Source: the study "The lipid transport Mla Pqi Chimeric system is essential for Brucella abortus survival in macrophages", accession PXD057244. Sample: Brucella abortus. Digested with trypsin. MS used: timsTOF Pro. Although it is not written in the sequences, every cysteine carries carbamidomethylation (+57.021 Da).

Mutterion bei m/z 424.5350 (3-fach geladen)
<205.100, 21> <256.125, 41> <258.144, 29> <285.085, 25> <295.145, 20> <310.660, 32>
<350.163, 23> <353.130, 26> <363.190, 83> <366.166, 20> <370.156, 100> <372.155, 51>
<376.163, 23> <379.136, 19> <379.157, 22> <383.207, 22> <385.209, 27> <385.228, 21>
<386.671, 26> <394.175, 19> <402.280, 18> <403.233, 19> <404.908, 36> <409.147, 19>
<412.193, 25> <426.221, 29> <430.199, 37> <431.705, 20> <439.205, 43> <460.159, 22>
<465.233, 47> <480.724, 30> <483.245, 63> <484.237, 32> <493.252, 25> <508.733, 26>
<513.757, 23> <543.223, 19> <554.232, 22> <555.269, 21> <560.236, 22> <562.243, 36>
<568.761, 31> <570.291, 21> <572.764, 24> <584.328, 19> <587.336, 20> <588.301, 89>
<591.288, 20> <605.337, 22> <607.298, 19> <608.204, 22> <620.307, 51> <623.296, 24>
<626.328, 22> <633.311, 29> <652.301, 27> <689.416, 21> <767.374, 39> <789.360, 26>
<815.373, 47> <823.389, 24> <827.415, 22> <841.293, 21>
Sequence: HTMLHEQM[+15.9949]TK (good)
PTMs: oxidation on M8
Molecular formula: C52H86N16O17S2
Share of listed intensity explained: 29%
Bond coverage: 4 of 9
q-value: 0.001
Protein match: Citrate synthase (gltA, Q57CZ1)
Protein positions: 111-120
Organism: Brucella abortus
Observed mass: 1270.583 Da
Stretches of unproven order: H1-M3, E6-Q7, M8-K10
Ions assigned:
b6-H2O(2+) 366.166
b3 370.156
y6-NH3(2+) 386.671
b7-H2O(2+) 430.199
b7(2+) 439.205
b4-H2O 465.233
b4 483.245
y8-NH3(2+) 508.733
y5-CH4SO 588.301
b5 620.307
y5 652.301
y6 789.360